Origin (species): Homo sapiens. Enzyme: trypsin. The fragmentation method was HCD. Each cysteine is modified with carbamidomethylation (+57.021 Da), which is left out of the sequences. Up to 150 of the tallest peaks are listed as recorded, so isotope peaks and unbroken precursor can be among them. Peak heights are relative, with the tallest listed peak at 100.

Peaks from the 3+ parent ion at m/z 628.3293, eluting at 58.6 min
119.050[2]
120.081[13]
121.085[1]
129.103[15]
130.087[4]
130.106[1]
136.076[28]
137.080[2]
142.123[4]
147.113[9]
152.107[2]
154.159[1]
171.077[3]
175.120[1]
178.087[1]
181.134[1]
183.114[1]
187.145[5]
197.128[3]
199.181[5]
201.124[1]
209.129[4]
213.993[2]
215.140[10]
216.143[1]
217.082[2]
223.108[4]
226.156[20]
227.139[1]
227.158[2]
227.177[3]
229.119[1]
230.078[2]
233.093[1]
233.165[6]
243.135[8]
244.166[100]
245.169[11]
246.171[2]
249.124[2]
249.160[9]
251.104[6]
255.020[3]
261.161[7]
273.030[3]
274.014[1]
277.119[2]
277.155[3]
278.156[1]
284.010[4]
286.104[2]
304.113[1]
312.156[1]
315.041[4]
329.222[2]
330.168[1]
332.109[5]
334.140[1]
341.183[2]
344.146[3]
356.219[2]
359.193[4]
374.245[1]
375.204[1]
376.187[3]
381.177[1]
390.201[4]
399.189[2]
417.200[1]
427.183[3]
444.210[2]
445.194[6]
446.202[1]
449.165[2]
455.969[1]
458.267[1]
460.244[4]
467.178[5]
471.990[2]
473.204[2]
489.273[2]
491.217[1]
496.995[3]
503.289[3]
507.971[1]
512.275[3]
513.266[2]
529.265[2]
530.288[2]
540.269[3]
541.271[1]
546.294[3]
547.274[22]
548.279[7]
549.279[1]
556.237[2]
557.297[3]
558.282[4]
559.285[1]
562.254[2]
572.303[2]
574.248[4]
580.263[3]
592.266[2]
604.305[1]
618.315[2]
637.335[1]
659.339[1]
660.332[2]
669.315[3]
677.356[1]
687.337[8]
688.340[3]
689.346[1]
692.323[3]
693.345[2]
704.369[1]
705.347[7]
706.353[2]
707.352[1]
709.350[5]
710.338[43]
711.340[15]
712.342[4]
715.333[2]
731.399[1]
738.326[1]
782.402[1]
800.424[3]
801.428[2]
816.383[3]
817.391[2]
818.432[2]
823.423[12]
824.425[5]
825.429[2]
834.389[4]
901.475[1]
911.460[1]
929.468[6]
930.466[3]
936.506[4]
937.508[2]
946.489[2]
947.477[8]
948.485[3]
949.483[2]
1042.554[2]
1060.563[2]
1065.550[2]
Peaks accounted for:
imm. F: 120.081
imm. F 13C: 121.085
y1-H2O: 129.103
y1-NH3: 130.087
y1-H2O 13C: 130.106
imm. Y: 136.076
imm. Y 13C: 137.080
y1: 147.113
a2: 187.145
b2-H2O: 197.128
int IL-CO: 199.181
int N(+0.98)I-CO: 201.124
b2: 215.140
b2 13C: 216.143
int TD: 217.082
int YS-CO: 223.108
y2-H2O: 226.156
y2-NH3: 227.139
y2-H2O 13C: 227.158
int IL: 227.177
int N(+0.98)I: 229.119
int YS-H2O: 233.093
int IF-CO: 233.165
int LE: 243.135
y2: 244.166
y2 13C: 245.169
y2 13C2: 246.171
int LY-CO: 249.160
int YS: 251.104
int IF: 261.161
int LY: 277.155
int LY 13C: 278.156
int STD-H2O: 286.104
int STD: 304.113
b3-H2O: 312.156
b3: 330.168
int TDN(+0.98): 332.109
y3-H2O: 341.183
int DN(+0.98)I: 344.146
int LEI: 356.219
y3: 359.193
int IFL: 374.245
int N(+0.98)IF: 376.187
int FLE: 390.201
a4: 417.200
b4-H2O: 427.183
b4: 445.194
y4: 460.244
int YSTD: 467.178
int N(+0.98)IFL: 489.273
int DN(+0.98)IF: 491.217
int IFLE: 503.289
y5-H2O: 529.265
b5-H2O: 540.269
b5-H2O 13C: 541.271
y5: 547.274
y5 13C: 548.279
y5 13C2: 549.279
b5: 558.282
b5 13C: 559.285
a6: 677.356
b6-H2O: 687.337
b6-H2O 13C: 688.340
b6-H2O 13C2: 689.346
y6-H2O: 692.323
b6: 705.347
b6 13C: 706.353
b6 13C2: 707.352
y6: 710.338
y6 13C: 711.340
y6 13C2: 712.342
b7-H2O: 800.424
b7-H2O 13C: 801.428
b7: 818.432
y7: 823.423
y7 13C: 824.425
y7 13C2: 825.429
b8-H2O: 929.468
b8-H2O 13C: 930.466
y8: 936.506
y8 13C: 937.508
b8: 947.477
b8 13C: 948.485
b8 13C2: 949.483
b9-H2O: 1042.554
b9: 1060.563
y9: 1065.550
Best candidate: LTDN(+0.98)IFLEILYSTDPK, confident, 99%
Modifications: deamidation on N4
Formula: C87H135N17O29
Calculated mass: 1881.9612 Da
Precursor error: +2.6 ppm
Cleavages seen: 14 of 15
Protein match: Deoxynucleoside triphosphate triphosphohydrolase SAMHD1 (SAMHD1, Q9Y3Z3)
Species: Homo sapiens
Stretches of unproven order: L1-T2